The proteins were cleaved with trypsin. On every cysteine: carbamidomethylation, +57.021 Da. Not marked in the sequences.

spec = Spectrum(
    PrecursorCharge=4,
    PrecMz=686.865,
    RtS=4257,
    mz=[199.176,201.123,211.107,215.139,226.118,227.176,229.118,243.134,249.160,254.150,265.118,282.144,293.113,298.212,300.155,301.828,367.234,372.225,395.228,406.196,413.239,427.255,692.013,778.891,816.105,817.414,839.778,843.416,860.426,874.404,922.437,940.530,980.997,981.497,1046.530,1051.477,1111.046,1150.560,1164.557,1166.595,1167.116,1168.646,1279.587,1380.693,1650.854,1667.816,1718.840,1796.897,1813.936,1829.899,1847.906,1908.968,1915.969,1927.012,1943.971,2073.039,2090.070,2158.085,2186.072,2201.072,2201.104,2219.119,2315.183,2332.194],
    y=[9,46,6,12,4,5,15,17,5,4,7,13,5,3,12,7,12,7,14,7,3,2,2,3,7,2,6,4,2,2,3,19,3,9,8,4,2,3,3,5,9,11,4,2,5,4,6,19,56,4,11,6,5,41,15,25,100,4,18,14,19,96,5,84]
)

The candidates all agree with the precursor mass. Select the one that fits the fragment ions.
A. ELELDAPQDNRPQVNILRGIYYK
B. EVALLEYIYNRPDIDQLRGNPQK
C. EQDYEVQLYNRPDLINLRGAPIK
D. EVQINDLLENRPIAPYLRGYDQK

B. The counts of b and y ions that match are 2 for A, 13 for B, 0 for C and 1 for D.

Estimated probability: 99%
Fragment matches:
201.123,a2
211.107,b2-H2O
215.139,int(LE-CO)
226.118,int(PQ)
227.176,int(LL)
229.118,b2
243.134,int(LE)
265.118,int(EY-CO)
282.144,b3-H2O
293.113,int(EY)
298.212,int(ALL)
300.155,b3
372.225,y3
395.228,b4-H2O
406.196,int(LEY)
413.239,b4
427.255,int(ALLE)
817.414,y14-NH3++
940.530,y8
1166.595,y19++
1168.646,y10
1650.854,y14
1796.897,y15-NH3
1813.936,y15
1927.012,y16
2073.039,y17-NH3
2090.070,y17
2201.104,y18-H2O
2219.119,y18
2315.183,y19-NH3
2332.194,y19